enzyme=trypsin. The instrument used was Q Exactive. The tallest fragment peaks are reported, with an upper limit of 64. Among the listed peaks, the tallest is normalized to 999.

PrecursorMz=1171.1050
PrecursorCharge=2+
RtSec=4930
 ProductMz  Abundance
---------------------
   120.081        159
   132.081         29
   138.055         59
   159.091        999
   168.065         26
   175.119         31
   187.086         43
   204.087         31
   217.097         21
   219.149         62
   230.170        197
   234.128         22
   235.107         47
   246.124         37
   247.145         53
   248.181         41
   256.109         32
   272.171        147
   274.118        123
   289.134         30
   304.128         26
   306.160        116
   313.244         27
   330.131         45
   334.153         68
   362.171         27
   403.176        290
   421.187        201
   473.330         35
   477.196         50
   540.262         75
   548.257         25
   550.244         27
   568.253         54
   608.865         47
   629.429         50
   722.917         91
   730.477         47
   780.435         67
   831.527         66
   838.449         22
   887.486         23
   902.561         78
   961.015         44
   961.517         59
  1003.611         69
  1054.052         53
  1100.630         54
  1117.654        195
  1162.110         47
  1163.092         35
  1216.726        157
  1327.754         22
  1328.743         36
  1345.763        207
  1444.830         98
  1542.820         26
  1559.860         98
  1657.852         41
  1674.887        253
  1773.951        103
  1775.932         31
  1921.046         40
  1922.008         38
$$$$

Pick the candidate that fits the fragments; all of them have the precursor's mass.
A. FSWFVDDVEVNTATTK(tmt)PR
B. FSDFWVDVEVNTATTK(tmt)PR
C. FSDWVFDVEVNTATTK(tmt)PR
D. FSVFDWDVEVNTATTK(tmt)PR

Option A. The b and y ions that match come to 23 for A, 17 for B, 17 for C and 17 for D.

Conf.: 0.99
Matched peaks:
ion	m/z
y1	175.119
y2	272.171
y3	629.429
y4	730.477
y5	831.527
y6	902.561
y7	1003.611
y8	1117.654
y9	1216.726
y9²⁺	608.865
y10	1345.763
y11	1444.830
y11²⁺	722.917
y12	1559.860
y12²⁺	780.435
y13	1674.887
y14	1773.951
y14²⁺	887.486
y15²⁺	961.015
y16²⁺	1054.052
b2	235.107
b3	421.187
b4	568.253
y8-NH3	1100.630
y10-H2O	1327.754
y10-NH3	1328.743
y12-NH3	1542.820
y13-NH3	1657.852
b2-H2O	217.097
b3-H2O	403.176
b4-H2O	550.244
a4	540.262
parent-H2O²⁺	1162.110
internal-FV-CO	219.149
internal-SW-CO	246.124
internal-FV	247.145
internal-SW-H2O	256.109
internal-SW	274.118
internal-WF-CO	306.160
internal-VDD	330.131
internal-WF	334.153
internal-FVD	362.171
internal-FVDD	477.196
imm F	120.081
imm W	159.091
intact tag	230.170
y15²⁺ M+1	961.517